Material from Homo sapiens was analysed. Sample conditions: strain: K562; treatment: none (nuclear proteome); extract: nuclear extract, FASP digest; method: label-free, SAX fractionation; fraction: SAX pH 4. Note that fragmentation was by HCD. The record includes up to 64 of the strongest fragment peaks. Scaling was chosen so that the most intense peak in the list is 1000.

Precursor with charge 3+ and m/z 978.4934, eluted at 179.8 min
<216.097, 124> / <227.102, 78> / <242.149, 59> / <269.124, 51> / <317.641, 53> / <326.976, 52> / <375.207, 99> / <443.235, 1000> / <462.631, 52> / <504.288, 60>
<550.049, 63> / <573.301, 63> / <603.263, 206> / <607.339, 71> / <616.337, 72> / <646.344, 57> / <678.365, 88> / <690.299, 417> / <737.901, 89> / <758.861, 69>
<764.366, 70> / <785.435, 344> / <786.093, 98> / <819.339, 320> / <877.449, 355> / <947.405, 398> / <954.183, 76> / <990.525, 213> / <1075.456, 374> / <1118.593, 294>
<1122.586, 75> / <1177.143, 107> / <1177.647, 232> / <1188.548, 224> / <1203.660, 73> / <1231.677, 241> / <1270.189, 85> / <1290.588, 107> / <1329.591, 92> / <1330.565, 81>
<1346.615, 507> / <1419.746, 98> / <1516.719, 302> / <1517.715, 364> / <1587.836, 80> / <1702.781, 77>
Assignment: SQLHSGPGLLQLWGLGTLQQESC(+57.02)PGNR, probability 0.99
Chemical formula: C126H201N39O40S | Precursor mass error: -1.0 ppm | Share of listed intensity explained: 80% | Cleavages seen: 16 of 26 | Measured neutral mass: 2932.458 Da
Labelled peaks: 216.097 -> b2, 242.149 -> int QL, 269.124 -> int PGN, 443.235 -> y4, 603.263 -> y5, 607.339 -> b12-H2O++, 616.337 -> b12++, 690.299 -> y6, 737.901 -> b14++, 758.861 -> y14++, 764.366 -> b8, 785.435 -> b15-H2O++, 819.339 -> y7, 877.449 -> b9, 947.405 -> y8, 990.525 -> b10, 1075.456 -> y9, 1118.593 -> b11, 1122.586 -> b21++, 1188.548 -> y10, 1231.677 -> b12, 1329.591 -> y12-NH3, 1346.615 -> y12, 1516.719 -> y14, 1517.715 -> y14 iso1, 1587.836 -> b15, 1702.781 -> y15